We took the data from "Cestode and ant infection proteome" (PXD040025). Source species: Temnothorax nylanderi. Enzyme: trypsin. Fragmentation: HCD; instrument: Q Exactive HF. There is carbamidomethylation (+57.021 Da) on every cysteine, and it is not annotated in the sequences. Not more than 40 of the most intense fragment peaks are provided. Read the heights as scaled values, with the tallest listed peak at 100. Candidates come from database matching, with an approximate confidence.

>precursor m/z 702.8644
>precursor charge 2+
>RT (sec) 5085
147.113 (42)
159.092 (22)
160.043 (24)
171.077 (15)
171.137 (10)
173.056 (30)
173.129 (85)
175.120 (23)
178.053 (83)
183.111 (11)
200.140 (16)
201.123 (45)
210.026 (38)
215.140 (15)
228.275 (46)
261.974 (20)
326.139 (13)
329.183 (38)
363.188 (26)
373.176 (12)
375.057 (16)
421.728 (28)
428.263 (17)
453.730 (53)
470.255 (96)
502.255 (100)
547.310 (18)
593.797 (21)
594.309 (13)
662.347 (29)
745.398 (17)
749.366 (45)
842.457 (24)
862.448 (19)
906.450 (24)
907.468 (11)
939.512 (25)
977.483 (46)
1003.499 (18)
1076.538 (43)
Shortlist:
1. SLQVDISDALSEK	confident, 99%
Modified residues: none | Elemental formula: C59H101N15O24 | Theoretical neutral mass: 1403.7144 Da | Bonds covered: 9 of 12 | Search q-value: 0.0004 | Order not shown by the fragments: S1-L2, A9-L10, S11-E12
Interpreted peaks: y_1 (147.113), a_2 (173.129), b_2-H2O (183.111), b_2 (201.123), b_3 (329.183), y_3 (363.188), y_5 (547.310), y_11-H2O^2 (593.797), y_6 (662.347), y_7 (749.366), y_8 (862.448), y_9 (977.483), y_10 (1076.538)